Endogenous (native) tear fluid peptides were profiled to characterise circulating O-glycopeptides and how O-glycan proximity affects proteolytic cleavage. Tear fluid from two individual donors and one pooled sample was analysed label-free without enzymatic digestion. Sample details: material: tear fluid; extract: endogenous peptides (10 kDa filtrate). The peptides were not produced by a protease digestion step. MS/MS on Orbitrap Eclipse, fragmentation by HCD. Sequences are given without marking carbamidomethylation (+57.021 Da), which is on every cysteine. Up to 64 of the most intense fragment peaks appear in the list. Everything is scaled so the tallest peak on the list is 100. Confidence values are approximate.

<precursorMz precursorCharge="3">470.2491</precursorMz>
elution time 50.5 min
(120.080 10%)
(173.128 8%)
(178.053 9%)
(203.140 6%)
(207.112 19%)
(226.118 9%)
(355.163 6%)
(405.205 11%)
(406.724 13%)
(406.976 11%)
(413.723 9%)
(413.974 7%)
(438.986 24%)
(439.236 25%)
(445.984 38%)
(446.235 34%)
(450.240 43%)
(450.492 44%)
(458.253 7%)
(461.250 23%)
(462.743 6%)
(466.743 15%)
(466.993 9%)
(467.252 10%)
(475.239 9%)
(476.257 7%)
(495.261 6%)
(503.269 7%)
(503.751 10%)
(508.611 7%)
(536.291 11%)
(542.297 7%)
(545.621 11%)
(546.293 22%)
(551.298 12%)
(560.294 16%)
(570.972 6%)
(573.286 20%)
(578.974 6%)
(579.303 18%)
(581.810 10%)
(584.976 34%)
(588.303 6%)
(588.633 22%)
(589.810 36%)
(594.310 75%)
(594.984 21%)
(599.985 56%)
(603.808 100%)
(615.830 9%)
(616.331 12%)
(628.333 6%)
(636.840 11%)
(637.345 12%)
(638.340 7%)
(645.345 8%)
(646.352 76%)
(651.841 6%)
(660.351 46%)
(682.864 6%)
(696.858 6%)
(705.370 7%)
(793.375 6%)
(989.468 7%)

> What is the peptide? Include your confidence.
RLGMDGYRGISLA - near certain, 99%

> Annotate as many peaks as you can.
203.140 -> y2+; 458.253 -> b4+; 573.286 -> b5+; 793.375 -> b7+; 475.239 -> b8++; 503.751 -> b9++; 560.294 -> b10++; 603.808 -> b11++; 660.351 -> b12++; 467.252 -> y9-H2O++; 989.468 -> b9-NH3+; 651.841 -> b12-NH3++

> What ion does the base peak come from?
The peak at m/z 603.808 is assigned to b11++, which represents the first 11 residues (RLGMDGYRGIS), charge 2+.

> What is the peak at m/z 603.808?
m/z 603.808 is b11++: the first 11 residues (RLGMDGYRGIS), charge 2+.

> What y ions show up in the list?
y2.

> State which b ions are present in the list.
b4, b5, b7, b8, b9, b10, b11 and b12.